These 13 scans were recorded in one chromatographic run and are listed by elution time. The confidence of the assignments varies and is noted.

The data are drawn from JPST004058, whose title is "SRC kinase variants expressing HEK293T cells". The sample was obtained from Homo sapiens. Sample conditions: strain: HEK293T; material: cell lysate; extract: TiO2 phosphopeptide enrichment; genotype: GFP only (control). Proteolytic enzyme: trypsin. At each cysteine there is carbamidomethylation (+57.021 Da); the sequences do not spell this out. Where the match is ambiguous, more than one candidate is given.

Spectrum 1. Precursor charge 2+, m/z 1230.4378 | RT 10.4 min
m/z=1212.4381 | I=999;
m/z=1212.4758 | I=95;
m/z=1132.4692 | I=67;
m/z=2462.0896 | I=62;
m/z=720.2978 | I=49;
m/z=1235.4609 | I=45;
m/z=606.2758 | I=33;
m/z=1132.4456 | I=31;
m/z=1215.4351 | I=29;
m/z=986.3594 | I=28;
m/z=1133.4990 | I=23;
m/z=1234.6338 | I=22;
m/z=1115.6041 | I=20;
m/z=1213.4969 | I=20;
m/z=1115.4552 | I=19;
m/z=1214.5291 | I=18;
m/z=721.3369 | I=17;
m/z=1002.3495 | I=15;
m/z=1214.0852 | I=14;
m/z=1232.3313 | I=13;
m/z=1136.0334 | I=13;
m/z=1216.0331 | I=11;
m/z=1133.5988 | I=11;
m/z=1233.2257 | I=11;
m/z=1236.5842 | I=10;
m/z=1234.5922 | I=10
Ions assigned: nothing assigned
Call: no confident match
Observed mass: 2458.861 Da

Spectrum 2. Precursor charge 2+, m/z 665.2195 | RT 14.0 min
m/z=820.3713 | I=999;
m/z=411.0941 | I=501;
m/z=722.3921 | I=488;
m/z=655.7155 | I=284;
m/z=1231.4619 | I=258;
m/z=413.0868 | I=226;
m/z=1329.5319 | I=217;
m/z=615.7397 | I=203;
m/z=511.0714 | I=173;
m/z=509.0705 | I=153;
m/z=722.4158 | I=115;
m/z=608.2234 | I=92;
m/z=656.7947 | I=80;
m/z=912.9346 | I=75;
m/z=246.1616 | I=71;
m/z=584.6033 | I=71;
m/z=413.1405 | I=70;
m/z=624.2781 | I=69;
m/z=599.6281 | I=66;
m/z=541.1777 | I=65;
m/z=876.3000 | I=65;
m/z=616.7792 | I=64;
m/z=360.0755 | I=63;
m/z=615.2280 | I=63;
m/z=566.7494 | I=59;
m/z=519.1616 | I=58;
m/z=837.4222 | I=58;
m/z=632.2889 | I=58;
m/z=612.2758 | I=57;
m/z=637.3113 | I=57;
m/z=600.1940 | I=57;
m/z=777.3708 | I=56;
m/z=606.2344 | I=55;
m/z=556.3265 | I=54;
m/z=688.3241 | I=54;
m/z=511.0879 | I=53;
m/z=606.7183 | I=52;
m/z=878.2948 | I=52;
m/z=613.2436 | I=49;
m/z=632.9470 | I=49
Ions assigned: nothing assigned
Call: none found
Observed mass: 1328.424 Da

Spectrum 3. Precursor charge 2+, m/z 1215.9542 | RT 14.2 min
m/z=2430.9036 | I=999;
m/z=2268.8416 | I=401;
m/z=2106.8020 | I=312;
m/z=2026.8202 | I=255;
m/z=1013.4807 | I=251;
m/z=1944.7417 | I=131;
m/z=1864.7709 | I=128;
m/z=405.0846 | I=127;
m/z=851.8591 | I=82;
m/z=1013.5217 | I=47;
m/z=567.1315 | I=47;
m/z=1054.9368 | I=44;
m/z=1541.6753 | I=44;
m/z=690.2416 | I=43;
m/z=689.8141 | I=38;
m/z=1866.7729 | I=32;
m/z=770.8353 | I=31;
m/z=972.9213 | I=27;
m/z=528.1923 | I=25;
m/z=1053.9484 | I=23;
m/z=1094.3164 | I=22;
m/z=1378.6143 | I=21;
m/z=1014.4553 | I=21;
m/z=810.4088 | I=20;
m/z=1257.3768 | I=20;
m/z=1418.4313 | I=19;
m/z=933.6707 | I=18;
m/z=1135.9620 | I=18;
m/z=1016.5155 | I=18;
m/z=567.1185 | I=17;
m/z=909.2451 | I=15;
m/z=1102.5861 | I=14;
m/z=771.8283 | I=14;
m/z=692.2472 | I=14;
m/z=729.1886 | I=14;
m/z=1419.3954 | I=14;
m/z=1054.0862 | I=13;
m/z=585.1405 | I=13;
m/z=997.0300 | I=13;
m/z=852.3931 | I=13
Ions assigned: nothing assigned
Call: not identified
Observed mass: 2429.894 Da

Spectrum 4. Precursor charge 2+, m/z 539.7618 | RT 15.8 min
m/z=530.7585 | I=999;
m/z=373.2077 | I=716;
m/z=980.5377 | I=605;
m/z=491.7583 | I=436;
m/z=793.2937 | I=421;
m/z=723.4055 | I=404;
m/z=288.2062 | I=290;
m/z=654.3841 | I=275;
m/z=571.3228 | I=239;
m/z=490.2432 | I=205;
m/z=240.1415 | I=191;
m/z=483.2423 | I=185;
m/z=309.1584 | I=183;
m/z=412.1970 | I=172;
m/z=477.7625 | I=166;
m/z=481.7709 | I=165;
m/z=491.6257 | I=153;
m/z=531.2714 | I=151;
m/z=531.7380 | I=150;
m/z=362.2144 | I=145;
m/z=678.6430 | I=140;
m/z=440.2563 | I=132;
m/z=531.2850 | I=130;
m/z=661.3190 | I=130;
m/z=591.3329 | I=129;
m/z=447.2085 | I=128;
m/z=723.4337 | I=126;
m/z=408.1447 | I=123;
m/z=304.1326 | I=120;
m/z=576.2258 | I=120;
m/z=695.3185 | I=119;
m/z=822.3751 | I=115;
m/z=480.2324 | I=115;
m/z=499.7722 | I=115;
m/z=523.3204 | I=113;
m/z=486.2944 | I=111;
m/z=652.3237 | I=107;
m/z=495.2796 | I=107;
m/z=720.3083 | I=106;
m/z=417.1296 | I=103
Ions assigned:
parent-H2O++ 530.76
y3 373.21
y7-H3PO4 723.41
y6 654.38
y4 486.29
Call: EKS[+79.9663]PALPEK (80%); or something else (20%)
Observed mass: 1077.509 Da

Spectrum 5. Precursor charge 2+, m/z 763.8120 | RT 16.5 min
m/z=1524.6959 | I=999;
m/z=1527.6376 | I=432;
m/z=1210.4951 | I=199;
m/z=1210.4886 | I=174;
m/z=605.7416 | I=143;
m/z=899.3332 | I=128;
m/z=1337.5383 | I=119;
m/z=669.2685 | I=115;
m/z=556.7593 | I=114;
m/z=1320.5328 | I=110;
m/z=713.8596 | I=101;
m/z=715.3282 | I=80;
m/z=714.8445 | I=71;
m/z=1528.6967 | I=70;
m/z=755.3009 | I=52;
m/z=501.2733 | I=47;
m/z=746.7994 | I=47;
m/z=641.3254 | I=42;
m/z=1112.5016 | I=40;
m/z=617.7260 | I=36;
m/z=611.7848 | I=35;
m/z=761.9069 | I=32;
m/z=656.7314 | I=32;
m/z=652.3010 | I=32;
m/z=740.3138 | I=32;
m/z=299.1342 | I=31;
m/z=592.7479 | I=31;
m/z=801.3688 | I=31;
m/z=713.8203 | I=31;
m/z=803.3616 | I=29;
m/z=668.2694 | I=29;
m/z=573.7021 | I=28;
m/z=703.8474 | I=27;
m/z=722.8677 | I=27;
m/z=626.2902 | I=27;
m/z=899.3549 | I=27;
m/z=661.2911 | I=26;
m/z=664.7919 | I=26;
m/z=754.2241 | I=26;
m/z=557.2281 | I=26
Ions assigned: nothing assigned
Call: no reliable match
Observed mass: 1525.609 Da

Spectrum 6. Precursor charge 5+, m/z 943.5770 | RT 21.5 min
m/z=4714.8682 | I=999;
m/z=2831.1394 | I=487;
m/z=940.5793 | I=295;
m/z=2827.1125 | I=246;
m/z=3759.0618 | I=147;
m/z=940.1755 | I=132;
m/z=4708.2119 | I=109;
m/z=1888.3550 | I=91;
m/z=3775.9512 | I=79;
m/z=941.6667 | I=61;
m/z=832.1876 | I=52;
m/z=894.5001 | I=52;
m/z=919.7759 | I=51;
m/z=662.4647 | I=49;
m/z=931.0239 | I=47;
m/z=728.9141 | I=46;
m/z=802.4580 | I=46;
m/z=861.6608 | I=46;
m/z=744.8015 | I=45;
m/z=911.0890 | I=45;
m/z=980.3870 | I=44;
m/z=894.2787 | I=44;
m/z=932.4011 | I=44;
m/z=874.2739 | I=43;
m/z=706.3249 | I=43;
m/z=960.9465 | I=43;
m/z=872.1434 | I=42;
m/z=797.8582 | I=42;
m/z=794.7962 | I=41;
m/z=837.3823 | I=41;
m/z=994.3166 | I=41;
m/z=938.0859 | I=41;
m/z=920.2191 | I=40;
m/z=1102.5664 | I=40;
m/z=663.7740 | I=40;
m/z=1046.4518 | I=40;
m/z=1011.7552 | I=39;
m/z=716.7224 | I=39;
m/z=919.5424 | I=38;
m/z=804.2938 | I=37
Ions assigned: nothing assigned
Call: no reliable match
Observed mass: 4712.849 Da

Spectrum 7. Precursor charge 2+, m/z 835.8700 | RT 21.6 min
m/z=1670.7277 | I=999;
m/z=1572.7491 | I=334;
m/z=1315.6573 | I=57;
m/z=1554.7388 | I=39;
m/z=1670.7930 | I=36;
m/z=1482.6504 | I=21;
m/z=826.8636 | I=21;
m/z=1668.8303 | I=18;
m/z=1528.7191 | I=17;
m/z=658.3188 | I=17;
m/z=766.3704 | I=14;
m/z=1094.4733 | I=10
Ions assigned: nothing assigned
Call: unidentified
Observed mass: 1669.725 Da

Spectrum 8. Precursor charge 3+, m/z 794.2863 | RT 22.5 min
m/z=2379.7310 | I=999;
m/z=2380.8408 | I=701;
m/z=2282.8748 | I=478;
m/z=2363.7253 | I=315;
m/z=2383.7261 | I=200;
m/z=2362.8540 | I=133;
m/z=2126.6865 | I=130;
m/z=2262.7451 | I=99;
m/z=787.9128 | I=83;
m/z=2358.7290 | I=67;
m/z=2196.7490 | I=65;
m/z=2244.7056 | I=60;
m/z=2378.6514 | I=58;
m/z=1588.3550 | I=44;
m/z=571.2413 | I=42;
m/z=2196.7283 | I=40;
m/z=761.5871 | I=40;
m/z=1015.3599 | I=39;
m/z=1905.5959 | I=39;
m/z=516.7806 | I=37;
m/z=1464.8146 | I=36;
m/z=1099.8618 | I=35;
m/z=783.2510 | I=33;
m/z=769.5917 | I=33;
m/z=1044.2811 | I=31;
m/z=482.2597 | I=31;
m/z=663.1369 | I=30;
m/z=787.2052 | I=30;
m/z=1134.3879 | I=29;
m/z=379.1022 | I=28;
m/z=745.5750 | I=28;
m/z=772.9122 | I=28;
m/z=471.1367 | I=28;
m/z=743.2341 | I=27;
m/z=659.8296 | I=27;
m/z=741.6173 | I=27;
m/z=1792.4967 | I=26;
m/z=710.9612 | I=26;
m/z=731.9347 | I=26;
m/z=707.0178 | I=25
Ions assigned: nothing assigned
Call: unknown
Observed mass: 2379.837 Da

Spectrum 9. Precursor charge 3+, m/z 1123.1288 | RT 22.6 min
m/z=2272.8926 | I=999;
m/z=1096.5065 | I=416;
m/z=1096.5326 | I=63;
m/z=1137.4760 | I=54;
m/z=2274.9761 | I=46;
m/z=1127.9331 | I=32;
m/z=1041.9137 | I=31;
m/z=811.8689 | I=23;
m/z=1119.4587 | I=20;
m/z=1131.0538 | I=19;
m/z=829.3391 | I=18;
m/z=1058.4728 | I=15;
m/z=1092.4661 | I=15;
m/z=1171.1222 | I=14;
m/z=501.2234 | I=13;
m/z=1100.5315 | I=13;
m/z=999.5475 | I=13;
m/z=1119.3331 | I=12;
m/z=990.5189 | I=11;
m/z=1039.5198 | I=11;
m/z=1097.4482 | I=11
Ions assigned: nothing assigned
Call: no peptide assigned
Observed mass: 3366.365 Da

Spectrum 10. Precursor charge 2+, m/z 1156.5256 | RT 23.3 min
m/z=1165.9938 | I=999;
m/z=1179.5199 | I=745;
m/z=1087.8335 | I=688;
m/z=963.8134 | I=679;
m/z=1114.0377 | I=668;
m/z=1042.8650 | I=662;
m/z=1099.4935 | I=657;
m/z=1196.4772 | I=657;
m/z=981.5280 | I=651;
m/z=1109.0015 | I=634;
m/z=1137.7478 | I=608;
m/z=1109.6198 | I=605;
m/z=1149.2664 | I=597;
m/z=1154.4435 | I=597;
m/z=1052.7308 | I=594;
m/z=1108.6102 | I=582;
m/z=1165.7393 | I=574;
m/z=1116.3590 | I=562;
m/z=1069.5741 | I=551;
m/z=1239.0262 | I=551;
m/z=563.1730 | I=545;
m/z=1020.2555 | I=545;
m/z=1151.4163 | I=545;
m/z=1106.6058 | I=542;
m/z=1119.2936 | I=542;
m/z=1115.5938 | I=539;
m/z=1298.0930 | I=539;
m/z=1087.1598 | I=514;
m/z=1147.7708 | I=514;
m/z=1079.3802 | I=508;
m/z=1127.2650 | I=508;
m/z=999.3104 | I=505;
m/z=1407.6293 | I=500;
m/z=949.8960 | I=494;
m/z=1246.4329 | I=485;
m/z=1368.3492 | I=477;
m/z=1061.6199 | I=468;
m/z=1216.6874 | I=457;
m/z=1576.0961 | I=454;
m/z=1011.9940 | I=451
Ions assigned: nothing assigned
Call: no confident match
Observed mass: 2311.037 Da

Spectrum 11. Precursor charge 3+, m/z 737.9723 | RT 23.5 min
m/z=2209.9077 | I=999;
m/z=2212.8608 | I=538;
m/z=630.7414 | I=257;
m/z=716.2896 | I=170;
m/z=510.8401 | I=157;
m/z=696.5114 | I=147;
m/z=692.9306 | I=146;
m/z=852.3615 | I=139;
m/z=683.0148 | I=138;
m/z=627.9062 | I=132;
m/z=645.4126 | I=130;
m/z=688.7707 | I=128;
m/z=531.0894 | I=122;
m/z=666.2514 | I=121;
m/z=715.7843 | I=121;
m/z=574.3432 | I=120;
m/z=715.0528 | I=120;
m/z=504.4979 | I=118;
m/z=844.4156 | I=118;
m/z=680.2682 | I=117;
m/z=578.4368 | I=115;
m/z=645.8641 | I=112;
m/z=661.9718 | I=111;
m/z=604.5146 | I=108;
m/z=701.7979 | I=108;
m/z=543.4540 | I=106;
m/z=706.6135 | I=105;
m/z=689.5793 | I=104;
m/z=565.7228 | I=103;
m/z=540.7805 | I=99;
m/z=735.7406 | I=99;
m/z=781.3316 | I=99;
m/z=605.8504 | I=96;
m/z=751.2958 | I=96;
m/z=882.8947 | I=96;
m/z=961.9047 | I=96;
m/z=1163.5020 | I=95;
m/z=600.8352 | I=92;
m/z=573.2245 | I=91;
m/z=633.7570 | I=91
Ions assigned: nothing assigned
Call: unassigned
Observed mass: 2210.895 Da

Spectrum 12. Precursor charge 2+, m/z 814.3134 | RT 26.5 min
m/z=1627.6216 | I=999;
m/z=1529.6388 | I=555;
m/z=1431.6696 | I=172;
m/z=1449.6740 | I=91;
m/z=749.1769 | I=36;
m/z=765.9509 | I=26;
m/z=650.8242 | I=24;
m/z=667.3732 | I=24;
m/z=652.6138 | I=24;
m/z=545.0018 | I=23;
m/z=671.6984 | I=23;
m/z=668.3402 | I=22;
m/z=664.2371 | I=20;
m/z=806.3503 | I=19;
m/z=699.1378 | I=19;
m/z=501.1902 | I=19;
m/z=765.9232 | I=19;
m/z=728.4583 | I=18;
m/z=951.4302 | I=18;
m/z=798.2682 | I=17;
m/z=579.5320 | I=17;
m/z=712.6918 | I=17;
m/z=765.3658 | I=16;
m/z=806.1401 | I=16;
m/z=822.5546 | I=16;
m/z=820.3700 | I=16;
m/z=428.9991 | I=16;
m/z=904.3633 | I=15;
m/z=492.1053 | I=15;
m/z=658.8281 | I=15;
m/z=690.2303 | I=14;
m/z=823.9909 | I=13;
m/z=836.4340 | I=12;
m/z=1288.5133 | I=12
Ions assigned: nothing assigned
Call: not identified
Observed mass: 1626.612 Da

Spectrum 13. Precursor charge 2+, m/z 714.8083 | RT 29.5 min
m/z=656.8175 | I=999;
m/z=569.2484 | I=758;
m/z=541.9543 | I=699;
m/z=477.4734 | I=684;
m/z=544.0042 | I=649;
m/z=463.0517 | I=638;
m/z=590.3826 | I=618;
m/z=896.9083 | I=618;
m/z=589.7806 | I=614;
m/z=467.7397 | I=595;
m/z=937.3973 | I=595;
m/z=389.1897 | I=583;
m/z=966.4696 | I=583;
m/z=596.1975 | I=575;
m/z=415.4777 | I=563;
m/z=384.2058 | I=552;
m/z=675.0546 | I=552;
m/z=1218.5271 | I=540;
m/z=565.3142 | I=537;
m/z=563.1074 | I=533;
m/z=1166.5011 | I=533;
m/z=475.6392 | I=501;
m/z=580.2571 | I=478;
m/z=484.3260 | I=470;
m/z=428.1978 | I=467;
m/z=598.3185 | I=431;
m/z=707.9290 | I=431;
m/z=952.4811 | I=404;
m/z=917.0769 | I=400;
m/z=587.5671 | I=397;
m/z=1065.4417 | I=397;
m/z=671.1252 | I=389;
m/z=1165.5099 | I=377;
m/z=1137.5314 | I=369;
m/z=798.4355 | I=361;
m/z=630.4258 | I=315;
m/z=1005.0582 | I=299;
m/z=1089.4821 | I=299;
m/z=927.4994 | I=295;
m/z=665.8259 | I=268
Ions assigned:
b8 937.40
Call: GSCFWVAESEEK (30%); or something else (70%)
Observed mass: 1427.602 Da